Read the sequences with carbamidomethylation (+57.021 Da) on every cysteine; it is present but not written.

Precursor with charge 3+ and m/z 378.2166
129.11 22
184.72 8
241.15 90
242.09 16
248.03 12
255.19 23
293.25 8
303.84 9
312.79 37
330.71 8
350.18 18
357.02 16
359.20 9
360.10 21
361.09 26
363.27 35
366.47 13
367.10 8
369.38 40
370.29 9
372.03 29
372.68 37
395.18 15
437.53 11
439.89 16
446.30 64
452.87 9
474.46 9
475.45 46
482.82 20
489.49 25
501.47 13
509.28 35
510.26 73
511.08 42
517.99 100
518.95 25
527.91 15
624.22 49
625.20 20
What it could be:
* KGLPIDNFTK: 95%
Chemical formula: C52H85N13O15 | Cleavages seen: 4 of 9 | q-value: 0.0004 | Termini: one end was not made by the enzyme
Fragment ions: 129.11 -> y1-H2O; 248.03 -> y2; 255.19 -> b5 2+ or y4 2+; 303.84 -> b6-H2O 2+ or y5-H2O 2+; 312.79 -> y5 2+ or b6 2+; 369.38 -> y6 2+; 395.18 -> y3; 474.46 -> y8 2+; 509.28 -> y4 or b5; 624.22 -> y5 or b6

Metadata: Sample details: run type: standard; material: synthetic tryptic peptide pool. For these measurements the instrument was Orbitrap Fusion ETD and fragmentation was done by CID. The fragment scans are low resolution (about ±0.5 m/z). Origin: chemical peptide synthesis.